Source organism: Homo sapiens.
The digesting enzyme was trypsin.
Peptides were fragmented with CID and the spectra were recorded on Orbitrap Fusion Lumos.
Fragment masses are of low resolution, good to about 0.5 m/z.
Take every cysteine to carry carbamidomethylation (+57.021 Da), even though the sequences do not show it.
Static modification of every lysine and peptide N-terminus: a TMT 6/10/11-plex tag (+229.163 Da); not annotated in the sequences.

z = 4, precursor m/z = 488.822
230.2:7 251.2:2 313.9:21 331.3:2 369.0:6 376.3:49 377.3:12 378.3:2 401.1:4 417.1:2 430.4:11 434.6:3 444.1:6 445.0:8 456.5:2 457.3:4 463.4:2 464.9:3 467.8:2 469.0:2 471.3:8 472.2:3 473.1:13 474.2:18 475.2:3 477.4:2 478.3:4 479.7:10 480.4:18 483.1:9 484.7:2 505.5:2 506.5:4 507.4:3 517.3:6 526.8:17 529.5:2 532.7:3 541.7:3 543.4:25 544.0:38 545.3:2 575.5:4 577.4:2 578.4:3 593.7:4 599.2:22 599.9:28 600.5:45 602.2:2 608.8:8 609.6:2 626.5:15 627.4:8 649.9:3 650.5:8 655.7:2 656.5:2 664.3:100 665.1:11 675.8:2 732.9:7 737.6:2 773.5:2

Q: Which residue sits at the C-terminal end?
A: K = lysine.

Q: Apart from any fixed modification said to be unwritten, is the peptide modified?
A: Nope.

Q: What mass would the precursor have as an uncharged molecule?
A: The neutral mass is 1951.259 Da, from (m/z − 1.00728) × 4.

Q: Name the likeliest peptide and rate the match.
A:
  KGNTLLLQHLK (prob. 90%)

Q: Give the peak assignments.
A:
m/z 313.9: y3++ or b2-H2O++
m/z 376.3: y1
m/z 377.3: y1 M+1
m/z 430.4: b4++
m/z 543.4: b6++
m/z 599.9: b7++
m/z 626.5: y3
m/z 664.3: b8++